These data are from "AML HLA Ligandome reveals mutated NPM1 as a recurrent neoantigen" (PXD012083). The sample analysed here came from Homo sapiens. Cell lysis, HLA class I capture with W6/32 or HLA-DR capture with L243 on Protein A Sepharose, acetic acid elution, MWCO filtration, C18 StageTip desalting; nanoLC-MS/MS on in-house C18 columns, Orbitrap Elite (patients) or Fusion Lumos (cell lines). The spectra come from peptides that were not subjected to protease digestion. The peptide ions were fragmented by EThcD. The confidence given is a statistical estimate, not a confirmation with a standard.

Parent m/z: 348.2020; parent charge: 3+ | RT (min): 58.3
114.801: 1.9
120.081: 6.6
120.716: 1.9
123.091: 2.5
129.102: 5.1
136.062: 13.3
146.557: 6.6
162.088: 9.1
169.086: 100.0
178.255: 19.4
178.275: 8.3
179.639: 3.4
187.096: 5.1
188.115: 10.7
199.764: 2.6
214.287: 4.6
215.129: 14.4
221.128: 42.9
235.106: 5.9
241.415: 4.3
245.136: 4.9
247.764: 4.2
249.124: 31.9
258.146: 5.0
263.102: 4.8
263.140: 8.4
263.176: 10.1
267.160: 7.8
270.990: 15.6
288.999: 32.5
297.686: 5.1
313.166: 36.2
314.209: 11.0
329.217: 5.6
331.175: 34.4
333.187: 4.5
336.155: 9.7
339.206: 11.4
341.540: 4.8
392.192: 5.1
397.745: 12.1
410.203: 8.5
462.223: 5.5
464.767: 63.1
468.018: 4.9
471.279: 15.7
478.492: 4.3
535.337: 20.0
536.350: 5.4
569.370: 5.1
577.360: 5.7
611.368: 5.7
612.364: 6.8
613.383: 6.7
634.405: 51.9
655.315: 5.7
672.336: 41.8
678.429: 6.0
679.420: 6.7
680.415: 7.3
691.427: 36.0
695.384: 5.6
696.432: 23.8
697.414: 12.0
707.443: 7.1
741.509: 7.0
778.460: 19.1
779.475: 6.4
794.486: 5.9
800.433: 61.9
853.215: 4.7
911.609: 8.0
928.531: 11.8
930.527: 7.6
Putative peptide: TFSGVYKKL (confident)
Modifications: none; Formula: C50H79N11O13; Error: -1.6 ppm; Explained intensity: 45%; Bond coverage: 8 of 8; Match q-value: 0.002; Source protein: Small ribosomal subunit protein eS7 (RPS7, P62081); Residues: 172-180; Measured neutral mass: 1041.584 Da
Marked peaks:
y6: 707.443
y7: 794.486
y7^2: 397.745
y8^2: 471.279
z4: 535.337
z5: 634.405
z6: 691.427
z7: 778.460
b2: 249.124
b3: 336.155
b6: 655.315
c4: 410.203
c6: 672.336
c7: 800.433
c8: 928.531
c8^2: 464.767
a2: 221.128
internal VY: 263.140
imm F: 120.081